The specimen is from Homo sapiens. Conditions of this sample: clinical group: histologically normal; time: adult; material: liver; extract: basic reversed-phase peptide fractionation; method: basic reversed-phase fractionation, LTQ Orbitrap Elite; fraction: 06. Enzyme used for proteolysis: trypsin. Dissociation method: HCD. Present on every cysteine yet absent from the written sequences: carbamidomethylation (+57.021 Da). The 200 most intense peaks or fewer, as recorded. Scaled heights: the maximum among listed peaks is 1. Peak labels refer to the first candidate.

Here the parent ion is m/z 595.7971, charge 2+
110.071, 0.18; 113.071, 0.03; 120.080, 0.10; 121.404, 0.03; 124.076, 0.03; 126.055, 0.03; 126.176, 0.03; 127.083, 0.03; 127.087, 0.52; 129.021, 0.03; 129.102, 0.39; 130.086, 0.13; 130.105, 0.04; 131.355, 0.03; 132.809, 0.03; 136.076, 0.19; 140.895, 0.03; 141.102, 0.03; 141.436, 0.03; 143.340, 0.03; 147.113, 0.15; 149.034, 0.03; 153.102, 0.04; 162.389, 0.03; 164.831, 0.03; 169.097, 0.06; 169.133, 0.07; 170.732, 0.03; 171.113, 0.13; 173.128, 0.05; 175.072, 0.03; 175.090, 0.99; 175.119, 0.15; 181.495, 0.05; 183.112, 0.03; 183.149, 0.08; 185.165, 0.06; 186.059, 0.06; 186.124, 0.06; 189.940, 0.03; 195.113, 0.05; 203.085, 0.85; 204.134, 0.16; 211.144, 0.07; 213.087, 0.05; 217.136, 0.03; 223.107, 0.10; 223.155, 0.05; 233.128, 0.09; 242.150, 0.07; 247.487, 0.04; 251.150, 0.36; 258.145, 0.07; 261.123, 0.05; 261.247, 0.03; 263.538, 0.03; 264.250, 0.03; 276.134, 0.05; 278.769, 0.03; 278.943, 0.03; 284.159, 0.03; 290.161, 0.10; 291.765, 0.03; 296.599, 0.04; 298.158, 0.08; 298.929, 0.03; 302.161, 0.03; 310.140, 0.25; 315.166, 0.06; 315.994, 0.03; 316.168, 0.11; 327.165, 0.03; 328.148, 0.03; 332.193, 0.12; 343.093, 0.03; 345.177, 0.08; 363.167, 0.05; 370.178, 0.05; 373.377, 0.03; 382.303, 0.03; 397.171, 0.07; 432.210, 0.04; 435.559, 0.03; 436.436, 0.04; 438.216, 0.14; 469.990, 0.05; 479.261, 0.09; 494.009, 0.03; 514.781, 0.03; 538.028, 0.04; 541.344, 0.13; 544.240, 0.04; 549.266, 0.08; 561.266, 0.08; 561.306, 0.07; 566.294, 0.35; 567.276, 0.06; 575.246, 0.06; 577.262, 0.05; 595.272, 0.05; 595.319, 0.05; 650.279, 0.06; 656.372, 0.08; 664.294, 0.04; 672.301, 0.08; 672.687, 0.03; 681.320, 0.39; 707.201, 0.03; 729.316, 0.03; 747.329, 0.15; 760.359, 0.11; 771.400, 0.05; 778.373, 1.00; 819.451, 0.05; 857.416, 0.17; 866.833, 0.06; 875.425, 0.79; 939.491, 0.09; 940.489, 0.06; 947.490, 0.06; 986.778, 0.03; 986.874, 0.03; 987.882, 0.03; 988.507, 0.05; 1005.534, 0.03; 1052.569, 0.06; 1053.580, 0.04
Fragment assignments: [(147.11, "y1"), (204.13, "y2"), (332.19, "y3"), (479.26, "y4"), (566.29, "y5"), (681.32, "y6"), (778.37, "y7"), (875.43, "y8"), (438.22, "y8++"), (988.51, "y9"), (203.09, "b2"), (316.17, "b3"), (129.10, "y1-H2O"), (130.09, "y1-NH3"), (186.12, "y2-H2O"), (315.17, "y3-NH3"), (549.27, "y5-NH3"), (664.29, "y6-NH3"), (760.36, "y7-H2O"), (857.42, "y8-H2O"), (298.16, "b3-H2O"), (175.09, "a2"), (183.15, "int. LP-CO"), (195.11, "int. PP"), (211.14, "int. LP"), (213.09, "int. PN[Deamidated]"), (276.13, "int. FQ"), (310.14, "int. PPN[Deamidated]"), (363.17, "int. SFQ"), (397.17, "int. PPN[Deamidated]S"), (544.24, "int. PPN[Deamidated]SF"), (575.25, "int. PN[Deamidated]SFQ"), (672.30, "int. PPN[Deamidated]SFQ"), (120.08, "imm. F"), (130.11, "y1-H2O M+1")]
Matches:
#1 AMLPPN[Deamidated]SFQGK (near certain, 99%)
Monoisotopic mass: 1189.5801 Da | Error: -0.4 ppm | Intensity explained: 57% | Bond coverage: 9 of 10 | Source protein: 2,4-dienoyl-CoA reductase [(3E)-enoyl-CoA-producing], mitochondrial (DECR1, Q16698) | Order not fixed by the main ion series: A1-M2